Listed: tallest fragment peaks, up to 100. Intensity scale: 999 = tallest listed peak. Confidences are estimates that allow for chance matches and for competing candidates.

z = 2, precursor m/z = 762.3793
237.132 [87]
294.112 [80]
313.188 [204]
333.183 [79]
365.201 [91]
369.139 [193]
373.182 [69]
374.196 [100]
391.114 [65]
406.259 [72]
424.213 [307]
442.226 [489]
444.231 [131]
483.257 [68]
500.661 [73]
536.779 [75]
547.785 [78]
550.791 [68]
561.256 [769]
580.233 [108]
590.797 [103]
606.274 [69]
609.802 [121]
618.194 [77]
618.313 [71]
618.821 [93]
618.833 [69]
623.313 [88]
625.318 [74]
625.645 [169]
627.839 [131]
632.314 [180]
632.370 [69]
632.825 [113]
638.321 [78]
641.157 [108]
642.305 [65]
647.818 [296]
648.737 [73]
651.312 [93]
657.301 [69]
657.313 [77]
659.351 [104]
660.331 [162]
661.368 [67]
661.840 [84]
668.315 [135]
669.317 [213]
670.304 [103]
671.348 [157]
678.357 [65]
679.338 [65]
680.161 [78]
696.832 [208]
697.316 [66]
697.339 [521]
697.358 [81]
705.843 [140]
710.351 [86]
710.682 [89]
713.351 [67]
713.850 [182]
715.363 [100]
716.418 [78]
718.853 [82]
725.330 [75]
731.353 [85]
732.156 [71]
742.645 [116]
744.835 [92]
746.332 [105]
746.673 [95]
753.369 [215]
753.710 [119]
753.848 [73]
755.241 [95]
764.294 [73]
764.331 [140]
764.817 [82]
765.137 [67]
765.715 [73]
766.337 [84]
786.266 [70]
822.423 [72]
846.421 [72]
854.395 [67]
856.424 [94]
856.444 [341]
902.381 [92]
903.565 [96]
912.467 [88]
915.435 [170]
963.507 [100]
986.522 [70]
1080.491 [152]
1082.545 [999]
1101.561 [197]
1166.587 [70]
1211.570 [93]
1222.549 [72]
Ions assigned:
y9	1082.545
y4	561.256
b4	442.226
y7	856.444
y3	424.213
prec-H2O++	753.369
b12++	696.832
b3	313.188
y12++	713.850
b11++	632.314
y5	660.331
b6	668.315
b9	963.507
y10	1211.570
b11-H2O++	623.313
y11-NH3++	661.840
b8-H2O	846.421
b10++	550.791
Proposed peptide: PSKEPEPVVHYEI
Certainty: almost certain
Modified residues: none | Calculated monoisotopic mass: 1522.7668 Da | Mass error: -14.9 ppm | Observed mass: 1522.744 Da | Specificity: one end was not made by the enzyme

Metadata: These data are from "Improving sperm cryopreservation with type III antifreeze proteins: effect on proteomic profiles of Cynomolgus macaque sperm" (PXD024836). Sample details: organism: Macaca fascicularis; material: sperm. Protease for the digest: trypsin. The peptides were measured on timsTOF Pro.